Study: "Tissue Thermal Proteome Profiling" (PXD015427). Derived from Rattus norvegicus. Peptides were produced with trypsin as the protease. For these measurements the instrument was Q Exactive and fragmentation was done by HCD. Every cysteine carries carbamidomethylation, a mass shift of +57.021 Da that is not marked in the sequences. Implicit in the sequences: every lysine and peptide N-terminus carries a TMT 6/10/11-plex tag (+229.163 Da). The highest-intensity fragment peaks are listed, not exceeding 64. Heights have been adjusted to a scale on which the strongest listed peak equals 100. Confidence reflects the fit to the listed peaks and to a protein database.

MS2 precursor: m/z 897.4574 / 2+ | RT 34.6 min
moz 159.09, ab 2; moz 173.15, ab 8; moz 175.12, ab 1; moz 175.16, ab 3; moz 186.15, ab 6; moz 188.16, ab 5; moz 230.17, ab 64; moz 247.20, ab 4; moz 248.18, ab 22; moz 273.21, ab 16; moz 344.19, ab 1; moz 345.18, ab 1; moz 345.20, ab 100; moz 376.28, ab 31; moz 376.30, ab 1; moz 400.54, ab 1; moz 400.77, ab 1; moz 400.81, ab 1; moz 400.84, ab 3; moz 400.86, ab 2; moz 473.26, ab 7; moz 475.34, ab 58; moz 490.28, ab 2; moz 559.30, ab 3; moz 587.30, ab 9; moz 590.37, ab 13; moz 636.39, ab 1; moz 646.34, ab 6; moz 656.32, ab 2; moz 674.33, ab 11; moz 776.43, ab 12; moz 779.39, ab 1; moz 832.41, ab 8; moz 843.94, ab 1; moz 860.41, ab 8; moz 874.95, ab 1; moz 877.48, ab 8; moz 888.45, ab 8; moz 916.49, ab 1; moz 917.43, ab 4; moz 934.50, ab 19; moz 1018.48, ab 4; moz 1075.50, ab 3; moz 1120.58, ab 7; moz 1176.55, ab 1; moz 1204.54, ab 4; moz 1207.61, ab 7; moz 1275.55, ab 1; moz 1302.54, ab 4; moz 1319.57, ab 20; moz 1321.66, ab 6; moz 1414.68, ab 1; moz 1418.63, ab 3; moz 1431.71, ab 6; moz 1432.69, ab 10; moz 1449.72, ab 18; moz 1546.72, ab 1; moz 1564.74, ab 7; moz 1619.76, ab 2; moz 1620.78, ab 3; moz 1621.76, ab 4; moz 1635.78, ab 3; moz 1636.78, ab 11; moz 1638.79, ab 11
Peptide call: N[Deamidated]QNSWGTGEDVK
Match confidence: 0.99
Modified residues: deamidation on N1
Matched intensity: 78%
Cleavages seen: 11 of 11
From protein: Lamin-B1 (Lmnb1, P70615)
Residues: 517-528
Species: Rattus norvegicus
Peak annotations: immonium W = 159.09, cleaved tag = 230.17, b1 = 345.20, y1 = 376.28, b2 = 473.26, y2 = 475.34, a3 = 559.30, b3 = 587.30, y3 = 590.37, a4 = 646.34, b4-H2O = 656.32, b4 = 674.33, y5 = 776.43, a5 = 832.41, b5 = 860.41, y6 = 877.48, prec-H2O++ = 888.45, y7-H2O = 916.49, b6 = 917.43, y7 = 934.50, b7 = 1018.48, b8 = 1075.50, y8 = 1120.58, a9 = 1176.55, b9 = 1204.54, y9 = 1207.61, b10-NH3 = 1302.54, b10 = 1319.57, y10 = 1321.66, b11 = 1418.63, y11-H2O = 1431.71, y11-NH3 = 1432.69, y11 = 1449.72